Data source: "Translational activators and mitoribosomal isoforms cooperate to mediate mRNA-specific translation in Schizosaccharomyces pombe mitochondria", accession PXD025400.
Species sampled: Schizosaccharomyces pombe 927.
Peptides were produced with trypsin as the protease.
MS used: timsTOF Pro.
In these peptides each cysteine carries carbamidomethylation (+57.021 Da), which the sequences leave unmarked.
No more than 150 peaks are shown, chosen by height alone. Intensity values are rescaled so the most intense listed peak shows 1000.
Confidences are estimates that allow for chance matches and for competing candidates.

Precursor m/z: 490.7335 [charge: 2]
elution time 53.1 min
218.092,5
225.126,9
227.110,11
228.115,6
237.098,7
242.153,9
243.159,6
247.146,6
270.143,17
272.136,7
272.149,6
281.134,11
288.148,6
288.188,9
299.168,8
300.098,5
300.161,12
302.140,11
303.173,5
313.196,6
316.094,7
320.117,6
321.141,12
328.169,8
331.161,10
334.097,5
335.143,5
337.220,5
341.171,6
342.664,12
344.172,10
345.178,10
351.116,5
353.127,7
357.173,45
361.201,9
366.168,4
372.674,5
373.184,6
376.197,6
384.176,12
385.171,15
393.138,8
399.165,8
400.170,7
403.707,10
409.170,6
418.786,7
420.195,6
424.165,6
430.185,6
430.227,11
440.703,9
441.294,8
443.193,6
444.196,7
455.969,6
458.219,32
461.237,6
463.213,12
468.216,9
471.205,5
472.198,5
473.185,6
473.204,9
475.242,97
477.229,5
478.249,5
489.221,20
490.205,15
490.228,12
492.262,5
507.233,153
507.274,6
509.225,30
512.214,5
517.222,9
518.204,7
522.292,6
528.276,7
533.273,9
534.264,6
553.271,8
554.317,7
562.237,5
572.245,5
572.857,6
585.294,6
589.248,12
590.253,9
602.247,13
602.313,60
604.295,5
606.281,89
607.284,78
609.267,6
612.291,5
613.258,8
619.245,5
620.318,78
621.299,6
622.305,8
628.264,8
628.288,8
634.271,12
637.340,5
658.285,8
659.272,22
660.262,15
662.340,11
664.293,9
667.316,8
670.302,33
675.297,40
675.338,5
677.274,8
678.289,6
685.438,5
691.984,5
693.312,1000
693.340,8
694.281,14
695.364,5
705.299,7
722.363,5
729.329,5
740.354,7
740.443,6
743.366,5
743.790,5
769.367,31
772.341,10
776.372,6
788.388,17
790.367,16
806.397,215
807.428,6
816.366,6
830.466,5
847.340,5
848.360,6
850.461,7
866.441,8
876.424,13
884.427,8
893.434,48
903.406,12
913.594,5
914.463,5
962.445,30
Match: SSISMNRW
ID confidence: 0.99
Theoretical neutral mass: 979.4546 Da; Error: -2.1 ppm; Bonds covered: 7 of 7; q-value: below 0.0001; Protein: Probable mitochondrial-processing peptidase subunit beta (qcr1, Q9P7X1); Neutral mass: 979.452 Da; Order not shown by the fragments: none
Peak assignments: 270.143 (b3-H2O+), 344.172 (y2-NH3+), 357.173 (b4-H2O+), 361.201 (y2+), 403.707 (y6++), 458.219 (y3-NH3+), 475.242 (y3+), 489.221 (internal-SMNR), 490.228 (internal-SMNR isotope), 589.248 (y4-NH3+), 590.253 (y4-NH3+ isotope), 606.281 (y4+), 675.297 (y5-H2O+), 693.312 (y5+), 776.372 (b7+), 788.388 (y6-H2O+), 806.397 (y6+), 893.434 (y7+)